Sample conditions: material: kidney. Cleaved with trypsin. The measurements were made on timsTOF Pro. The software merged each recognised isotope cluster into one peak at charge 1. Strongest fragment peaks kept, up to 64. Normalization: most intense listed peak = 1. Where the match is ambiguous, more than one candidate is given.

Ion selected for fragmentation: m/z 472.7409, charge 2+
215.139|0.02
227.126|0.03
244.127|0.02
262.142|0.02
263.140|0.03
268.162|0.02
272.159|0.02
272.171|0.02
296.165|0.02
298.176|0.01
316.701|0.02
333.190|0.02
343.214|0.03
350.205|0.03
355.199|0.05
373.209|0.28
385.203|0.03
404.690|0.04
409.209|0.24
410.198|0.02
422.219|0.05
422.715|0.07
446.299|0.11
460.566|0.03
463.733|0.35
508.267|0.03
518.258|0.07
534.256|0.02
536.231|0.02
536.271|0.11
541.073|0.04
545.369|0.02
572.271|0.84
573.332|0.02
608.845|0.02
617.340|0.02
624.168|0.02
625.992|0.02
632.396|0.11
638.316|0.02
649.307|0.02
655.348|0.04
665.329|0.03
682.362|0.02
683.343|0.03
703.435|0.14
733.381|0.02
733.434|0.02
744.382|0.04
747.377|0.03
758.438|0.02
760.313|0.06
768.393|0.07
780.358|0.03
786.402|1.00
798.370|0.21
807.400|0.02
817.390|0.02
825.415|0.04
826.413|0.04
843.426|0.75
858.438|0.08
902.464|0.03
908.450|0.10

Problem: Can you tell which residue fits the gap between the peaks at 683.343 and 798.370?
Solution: Measured gap 115.027 versus residue mass 115.027: a match to aspartate (D).

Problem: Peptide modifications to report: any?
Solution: Reportable modification: yes; hydroxyisobutyrylation on K3.

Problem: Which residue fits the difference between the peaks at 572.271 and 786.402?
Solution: The peaks are 214.131 apart, matching lysine (K) with hydroxyisobutyrylation with residue mass 214.132.

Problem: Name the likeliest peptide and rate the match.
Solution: TGK[hydroxyisobutyryl]YFDK (high)

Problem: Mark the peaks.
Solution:
244.127 y2-H2O
262.142 y2
272.159 int. GK[hydroxyisobutyryl]
355.199 b3-H2O
373.209 b3
409.209 y3
422.219 y6²⁺
463.733 precursor-H2O²⁺
518.258 b4-H2O
536.271 b4
572.271 y4
655.348 a5
665.329 b5-H2O
683.343 b5
768.393 y5-H2O
780.358 b6-H2O
786.402 y5
798.370 b6
825.415 y6-H2O
826.413 y6-NH3
843.426 y6

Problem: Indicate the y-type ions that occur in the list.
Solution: y2, y3, y4, y5 and y6.

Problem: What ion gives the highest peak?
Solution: Peak at m/z 786.402, assigned y5: the last 5 residues (KYFDK), charge 1+.